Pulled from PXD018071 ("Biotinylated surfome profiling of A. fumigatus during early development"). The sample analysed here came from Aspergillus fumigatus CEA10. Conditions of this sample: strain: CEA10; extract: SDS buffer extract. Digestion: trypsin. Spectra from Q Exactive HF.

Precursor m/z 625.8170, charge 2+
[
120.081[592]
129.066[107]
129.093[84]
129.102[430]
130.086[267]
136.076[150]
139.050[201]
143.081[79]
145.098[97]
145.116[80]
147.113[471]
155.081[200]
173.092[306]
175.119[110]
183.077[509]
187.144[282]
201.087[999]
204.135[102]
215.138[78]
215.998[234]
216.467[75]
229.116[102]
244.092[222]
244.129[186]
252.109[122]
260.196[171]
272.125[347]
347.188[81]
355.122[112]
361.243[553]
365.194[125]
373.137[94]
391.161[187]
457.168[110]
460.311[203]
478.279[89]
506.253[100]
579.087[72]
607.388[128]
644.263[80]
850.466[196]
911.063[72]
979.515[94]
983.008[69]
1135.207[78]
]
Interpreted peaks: y1 +K (147.11) | y2 +L (260.20) | y3 +T (361.24) | y4 +V (460.31) | y5 +F (607.39) | y7 +NE (850.47) | y8 +E (979.52) | b2 +(fo)-TA (201.09) | b3 +A (272.13) | b6 +ENE (644.26) | y1-H2O (129.10) | y1-NH3 (130.09) | b2-H2O (183.08) | a2 (173.09) | a3 (244.13) | internal-AA (143.08) | internal-TL-CO (187.14) | internal-TL (215.14) | internal-EN (244.09) | internal-ENE-H2O (355.12) | internal-ENE (373.14) | internal-NEF (391.16) | immonium F (120.08)
Leading candidate: (fo)-TAAENEFVTLK 90%
Calculated mass: 1249.6190 Da; Precursor error: +0.3 ppm; Share of listed intensity explained: 73%; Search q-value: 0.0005; Precursor neutral mass: 1249.619 Da